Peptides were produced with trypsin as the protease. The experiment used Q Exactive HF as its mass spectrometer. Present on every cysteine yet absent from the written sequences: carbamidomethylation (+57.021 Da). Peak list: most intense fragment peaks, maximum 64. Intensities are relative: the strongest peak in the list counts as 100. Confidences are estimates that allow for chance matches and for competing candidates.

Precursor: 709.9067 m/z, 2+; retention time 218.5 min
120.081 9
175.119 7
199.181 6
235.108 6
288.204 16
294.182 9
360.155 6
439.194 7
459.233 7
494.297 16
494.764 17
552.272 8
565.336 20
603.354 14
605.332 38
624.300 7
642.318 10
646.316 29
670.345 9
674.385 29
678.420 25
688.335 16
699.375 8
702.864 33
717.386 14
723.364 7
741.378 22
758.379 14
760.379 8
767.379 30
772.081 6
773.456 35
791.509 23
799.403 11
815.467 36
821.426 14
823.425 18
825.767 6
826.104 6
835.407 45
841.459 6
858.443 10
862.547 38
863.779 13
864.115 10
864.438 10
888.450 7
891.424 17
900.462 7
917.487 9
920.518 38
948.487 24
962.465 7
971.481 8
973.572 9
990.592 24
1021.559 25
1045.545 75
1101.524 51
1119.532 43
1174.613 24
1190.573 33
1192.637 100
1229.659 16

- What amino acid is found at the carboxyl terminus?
  Lysine, symbol K.

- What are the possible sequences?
  TAQQQALLASLFK - good

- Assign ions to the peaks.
  294.182 (y2); 494.297 (y4); 565.336 (y5); 678.420 (y6); 791.509 (y7); 862.547 (y8); 990.592 (y9); 741.378 (b7); 973.572 (y9-NH3); 723.364 (b7-H2O); 120.081 (F immonium)

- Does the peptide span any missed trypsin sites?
  No.

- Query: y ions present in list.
  y2, y4, y5, y6, y7, y8 and y9.

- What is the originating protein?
  Putative zinc finger (C-x8-C-x5-C-x3-H)-2 (BN1205_060390, B9PVY8, Toxoplasma gondii), residues 78 to 90.

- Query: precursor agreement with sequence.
  Computed m/z 709.9037, giving +4.2 ppm error.